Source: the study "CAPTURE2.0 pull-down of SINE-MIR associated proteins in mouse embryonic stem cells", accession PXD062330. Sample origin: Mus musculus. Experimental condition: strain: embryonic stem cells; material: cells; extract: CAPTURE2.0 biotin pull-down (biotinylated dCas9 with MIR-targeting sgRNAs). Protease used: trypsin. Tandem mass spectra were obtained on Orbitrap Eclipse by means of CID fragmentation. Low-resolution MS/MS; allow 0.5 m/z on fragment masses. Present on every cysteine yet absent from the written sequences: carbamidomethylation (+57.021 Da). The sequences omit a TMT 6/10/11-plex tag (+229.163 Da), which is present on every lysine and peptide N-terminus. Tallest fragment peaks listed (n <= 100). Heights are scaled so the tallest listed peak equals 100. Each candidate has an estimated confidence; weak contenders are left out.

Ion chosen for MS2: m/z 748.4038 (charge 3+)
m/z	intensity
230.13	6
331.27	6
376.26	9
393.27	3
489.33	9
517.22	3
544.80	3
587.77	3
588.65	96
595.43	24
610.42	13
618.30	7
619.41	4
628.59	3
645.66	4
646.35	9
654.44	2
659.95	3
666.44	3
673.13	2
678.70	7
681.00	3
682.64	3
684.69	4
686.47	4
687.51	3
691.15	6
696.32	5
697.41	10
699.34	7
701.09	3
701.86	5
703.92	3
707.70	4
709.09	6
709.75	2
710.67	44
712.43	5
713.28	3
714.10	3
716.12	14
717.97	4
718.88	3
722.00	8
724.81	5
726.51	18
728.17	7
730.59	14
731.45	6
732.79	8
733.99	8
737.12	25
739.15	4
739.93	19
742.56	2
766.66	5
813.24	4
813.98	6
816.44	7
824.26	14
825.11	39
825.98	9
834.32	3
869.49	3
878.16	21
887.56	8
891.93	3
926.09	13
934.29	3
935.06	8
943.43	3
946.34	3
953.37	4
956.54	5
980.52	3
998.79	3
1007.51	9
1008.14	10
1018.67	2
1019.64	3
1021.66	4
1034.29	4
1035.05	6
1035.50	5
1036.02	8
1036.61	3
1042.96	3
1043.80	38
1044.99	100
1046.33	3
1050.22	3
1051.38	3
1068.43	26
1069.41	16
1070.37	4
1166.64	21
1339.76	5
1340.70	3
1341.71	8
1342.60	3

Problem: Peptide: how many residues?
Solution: 13 residues long.

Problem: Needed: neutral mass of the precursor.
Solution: 2242.190 Da, the result of (m/z minus 1.00728) times 3.

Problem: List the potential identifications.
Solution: YSDNDEDSKIELK [very strong, 99%]

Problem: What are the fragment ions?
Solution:
376.26  y1
393.27  b1
489.33  y2
588.65  y6^2 or y11^3
618.30  y3
619.41  y3 iso1
646.35  y7^2
710.67  y8^2
824.26  b5
825.11  y10^2
878.16  b11^2
926.09  y12^2
953.37  b6
1068.43  b7
1069.41  b7 iso1